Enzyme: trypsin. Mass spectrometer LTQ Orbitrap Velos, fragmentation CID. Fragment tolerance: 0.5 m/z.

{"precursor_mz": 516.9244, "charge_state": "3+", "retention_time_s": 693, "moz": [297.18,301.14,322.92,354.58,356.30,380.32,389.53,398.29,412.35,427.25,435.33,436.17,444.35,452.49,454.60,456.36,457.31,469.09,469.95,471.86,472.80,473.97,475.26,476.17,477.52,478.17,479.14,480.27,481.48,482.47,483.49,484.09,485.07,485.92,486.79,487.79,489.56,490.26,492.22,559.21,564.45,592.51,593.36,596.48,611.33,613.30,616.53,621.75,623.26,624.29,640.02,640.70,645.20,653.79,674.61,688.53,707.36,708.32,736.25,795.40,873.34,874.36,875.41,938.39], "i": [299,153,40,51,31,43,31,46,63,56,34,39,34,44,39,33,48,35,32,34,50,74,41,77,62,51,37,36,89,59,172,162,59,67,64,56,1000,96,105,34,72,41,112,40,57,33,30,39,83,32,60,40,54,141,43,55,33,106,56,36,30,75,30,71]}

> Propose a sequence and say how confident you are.
  ELNHM[Oxidation]LSDTGNR[Label:13C(6)15N(4)]K[Label:13C(6)15N(2)], 0.99

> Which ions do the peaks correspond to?
* 435.33 = y3
* 492.22 = y4
* 593.36 = y5
* 297.18 = y5++
* 708.32 = y6
* 795.40 = y7
* 653.79 = y11++
* 623.26 = b5-H2O

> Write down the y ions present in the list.
y3, y4, y5, y6, y7 and y11.

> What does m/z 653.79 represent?
Assignment for m/z 653.79: y11++, i.e. the last 11 residues (NHMLSDTGNRK), charge 2+.

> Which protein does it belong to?
Protein S100-A16 (S100A16, Q96FQ6), residues 45 to 57.